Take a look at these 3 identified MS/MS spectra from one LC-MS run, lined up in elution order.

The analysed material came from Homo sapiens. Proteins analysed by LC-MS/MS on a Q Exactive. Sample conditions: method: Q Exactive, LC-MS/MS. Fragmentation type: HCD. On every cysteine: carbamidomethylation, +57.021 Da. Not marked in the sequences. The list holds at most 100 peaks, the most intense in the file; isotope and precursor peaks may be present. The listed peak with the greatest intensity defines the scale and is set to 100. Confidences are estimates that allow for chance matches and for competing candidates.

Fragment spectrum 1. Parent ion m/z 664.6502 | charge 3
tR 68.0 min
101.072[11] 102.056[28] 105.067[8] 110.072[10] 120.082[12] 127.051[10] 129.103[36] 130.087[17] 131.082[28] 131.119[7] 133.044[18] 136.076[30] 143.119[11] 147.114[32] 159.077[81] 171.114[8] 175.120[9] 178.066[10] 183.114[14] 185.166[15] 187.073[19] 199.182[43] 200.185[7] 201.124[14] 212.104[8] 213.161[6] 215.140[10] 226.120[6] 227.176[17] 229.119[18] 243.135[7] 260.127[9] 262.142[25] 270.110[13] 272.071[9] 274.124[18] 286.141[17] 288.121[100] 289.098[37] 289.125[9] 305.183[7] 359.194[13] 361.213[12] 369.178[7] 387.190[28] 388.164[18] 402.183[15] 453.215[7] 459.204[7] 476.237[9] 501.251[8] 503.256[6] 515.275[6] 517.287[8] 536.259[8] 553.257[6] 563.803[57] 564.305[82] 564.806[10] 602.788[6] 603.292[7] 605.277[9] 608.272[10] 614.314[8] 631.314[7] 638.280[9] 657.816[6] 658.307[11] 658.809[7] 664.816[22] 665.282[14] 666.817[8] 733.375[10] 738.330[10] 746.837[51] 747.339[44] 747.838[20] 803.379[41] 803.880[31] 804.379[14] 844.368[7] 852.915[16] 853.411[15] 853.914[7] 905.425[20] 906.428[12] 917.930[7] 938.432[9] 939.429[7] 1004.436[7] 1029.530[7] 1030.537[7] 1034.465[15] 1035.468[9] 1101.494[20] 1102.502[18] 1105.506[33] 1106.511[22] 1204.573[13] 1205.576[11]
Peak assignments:
y(1)+ +K	147.11
y(2)+ +D	262.14
y(3)+ +V	361.21
y(4)+ +D	476.24
y(5)+ +E	605.28
y(6)+ +K	733.38
y(8)+ +GD	905.43
y(8)++	453.22
y(9)+ +E	1034.47
y(10)+ +A	1105.51
y(10)++	553.26
y(11)+ +V	1204.57
y(11)++	602.79
y(12)++ +Q	666.82
y(13)++ +C	746.84
y(14)++ +I	803.38
y(15)++ +V	852.92
b(2)+ +TG	159.08
b(3)+ +E	288.12
b(4)+ +V	387.19
y(1)-H2O+	129.10
y(1)-NH3+	130.09
y(12)-H2O++	657.82
y(12)-NH3++	658.31
y(13)-NH3++	738.33
b(3)-H2O+	270.11
b(4)-H2O+	369.18
a(2)+	131.08
a(3)+	260.13
a(4)+	359.19
internal-VA-CO	143.12
internal-VA	171.11
internal-VI-CO	185.17
internal-GE	187.07
internal-EV-CO	201.12
internal-VI	213.16
internal-EV	229.12
internal-IC	274.12
internal-GEV	286.14
internal-CQ	289.10
internal-CQV	388.16
internal-ICQ	402.18
internal-CQVA	459.20
internal-VICQ	501.25
imm(Q)	101.07
imm(E)	102.06
imm(C(cam))	133.04
b(3)+ isotope	289.13
y(11)++ isotope	603.29
y(12)-NH3++ isotope	658.81
y(13)++ isotope	747.34
y(13)++ 2nd isotope	747.84
y(14)++ isotope	803.88
y(14)++ 2nd isotope	804.38
y(15)++ isotope	853.41
y(15)++ 2nd isotope	853.91
y(8)+ isotope	906.43
y(9)+ isotope	1035.47
y(10)+ isotope	1106.51
y(11)+ isotope	1205.58
Proposed peptide: TGEVICQVAEGDKEDVDK [0.99]

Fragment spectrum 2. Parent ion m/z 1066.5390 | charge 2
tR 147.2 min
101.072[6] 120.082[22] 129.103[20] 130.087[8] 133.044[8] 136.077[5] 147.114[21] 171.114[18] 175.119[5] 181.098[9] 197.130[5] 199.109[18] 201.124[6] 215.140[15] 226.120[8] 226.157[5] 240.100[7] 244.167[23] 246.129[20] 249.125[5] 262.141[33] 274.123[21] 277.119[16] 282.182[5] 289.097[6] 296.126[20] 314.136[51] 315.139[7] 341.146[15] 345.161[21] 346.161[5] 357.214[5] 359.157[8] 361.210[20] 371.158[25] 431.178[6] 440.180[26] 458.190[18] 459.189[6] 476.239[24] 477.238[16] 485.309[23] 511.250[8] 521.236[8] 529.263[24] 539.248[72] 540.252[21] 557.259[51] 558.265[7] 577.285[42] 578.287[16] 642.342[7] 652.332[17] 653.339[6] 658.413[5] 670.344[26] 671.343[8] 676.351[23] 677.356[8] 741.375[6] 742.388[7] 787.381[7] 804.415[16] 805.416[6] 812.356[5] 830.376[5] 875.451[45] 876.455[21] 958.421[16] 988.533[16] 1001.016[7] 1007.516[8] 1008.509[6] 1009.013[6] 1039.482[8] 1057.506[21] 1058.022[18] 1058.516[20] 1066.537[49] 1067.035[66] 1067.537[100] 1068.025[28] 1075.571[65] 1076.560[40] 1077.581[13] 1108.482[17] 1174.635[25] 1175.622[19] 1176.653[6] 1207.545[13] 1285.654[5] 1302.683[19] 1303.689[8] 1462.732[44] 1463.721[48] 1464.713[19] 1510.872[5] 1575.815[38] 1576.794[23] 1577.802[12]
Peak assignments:
y(1)+ +K	147.11
y(2)+ +D	262.14
y(3)+ +V	361.21
y(4)+ +D	476.24
y(5)+ +T	577.29
y(6)+ +V	676.35
y(7)+ +Q	804.42
y(8)+ +A	875.45
y(9)+ +L	988.53
y(10)+ +S	1075.57
y(11)+ +V	1174.64
y(12)+ +Q	1302.68
y(13)+ +C	1462.73
y(14)+ +I	1575.82
b(2)+ +PT	199.11
b(3)+ +D	314.14
b(4)+ +G	371.16
b(5)+ +S	458.19
b(6)+ +V	557.26
b(7)+ +I	670.34
b(8)+ +C	830.38
b(10)+ +QV	1057.51
y(1)-H2O+	129.10
y(1)-NH3+	130.09
y(7)-NH3+	787.38
b(2)-H2O+	181.10
b(3)-H2O+	296.13
b(5)-H2O+	440.18
b(6)-H2O+	539.25
b(7)-H2O+	652.33
b(8)-H2O+	812.36
b(10)-H2O+	1039.48
a(2)+	171.11
a(6)+	529.26
p-NH3++	1058.02
p++	1066.54
internal-SL	201.12
internal-IC-CO	246.13
internal-IC	274.12
internal-CQ	289.10
internal-GSVI	357.21
internal-DGSV	359.16
internal-TDVD	431.18
imm(Q)	101.07
imm(C(cam))	133.04
b(3)+ isotope	315.14
y(4)+ isotope	477.24
b(6)-H2O+ isotope	540.25
b(6)+ isotope	558.27
y(5)+ isotope	578.29
b(7)-H2O+ isotope	653.34
b(7)+ isotope	671.34
y(6)+ isotope	677.36
y(7)+ isotope	805.42
y(8)+ isotope	876.46
p-NH3++ isotope	1058.52
p++ isotope	1067.04
p++ 2nd isotope	1067.54
y(12)+ isotope	1303.69
Proposed peptide: PTDGSVICQVSLAQVTDVDK [0.99]

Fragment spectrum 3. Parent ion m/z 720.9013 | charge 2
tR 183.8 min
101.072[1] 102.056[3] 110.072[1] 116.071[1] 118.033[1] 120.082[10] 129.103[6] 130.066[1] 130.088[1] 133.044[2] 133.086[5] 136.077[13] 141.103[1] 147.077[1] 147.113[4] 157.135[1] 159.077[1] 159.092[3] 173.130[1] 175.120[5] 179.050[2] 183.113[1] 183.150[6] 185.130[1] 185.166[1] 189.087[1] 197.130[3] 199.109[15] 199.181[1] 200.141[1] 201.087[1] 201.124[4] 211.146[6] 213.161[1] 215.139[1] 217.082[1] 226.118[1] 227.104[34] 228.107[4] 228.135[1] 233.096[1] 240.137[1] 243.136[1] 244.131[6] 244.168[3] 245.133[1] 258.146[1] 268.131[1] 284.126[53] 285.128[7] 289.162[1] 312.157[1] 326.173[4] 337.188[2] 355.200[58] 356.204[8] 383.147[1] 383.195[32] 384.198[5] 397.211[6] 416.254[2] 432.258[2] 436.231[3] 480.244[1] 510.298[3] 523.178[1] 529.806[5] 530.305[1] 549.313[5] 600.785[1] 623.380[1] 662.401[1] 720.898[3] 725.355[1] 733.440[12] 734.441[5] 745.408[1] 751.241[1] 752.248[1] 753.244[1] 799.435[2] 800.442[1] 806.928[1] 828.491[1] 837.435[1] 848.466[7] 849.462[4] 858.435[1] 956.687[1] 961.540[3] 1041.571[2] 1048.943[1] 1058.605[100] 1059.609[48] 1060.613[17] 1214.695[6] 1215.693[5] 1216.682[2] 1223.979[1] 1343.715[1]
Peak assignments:
y(1)+ +R	175.12
y(3)+ +GG	289.16
y(4)+ +F	436.23
y(5)+ +I	549.31
y(6)+ +I	662.40
y(7)+ +A	733.44
y(8)+ +D	848.47
y(9)+ +I	961.54
y(10)+ +P	1058.61
y(10)++	529.81
y(12)+ +GV	1214.70
b(2)+ +PE	227.10
b(3)+ +G	284.13
b(4)+ +V	383.20
b(5)+ +P	480.24
y(10)-NH3+	1041.57
a(2)+	199.11
a(4)+	355.20
p++	720.90
internal-AI-CO	157.14
internal-PI-CO	183.15
internal-AI	185.13
internal-VP	197.13
internal-PI	211.15
internal-PID	326.17
internal-PIDA	397.21
internal-PIDAI	510.30
internal-PIDAII	623.38
imm(E)	102.06
imm(F)	120.08
b(2)+ isotope	228.11
b(3)+ isotope	285.13
a(4)+ isotope	356.20
b(4)+ isotope	384.20
y(10)++ isotope	530.31
y(7)+ isotope	734.44
y(10)+ isotope	1059.61
y(10)+ 2nd isotope	1060.61
y(12)+ isotope	1215.69
Proposed peptide: PEGVPIDAIIFGGR [0.99]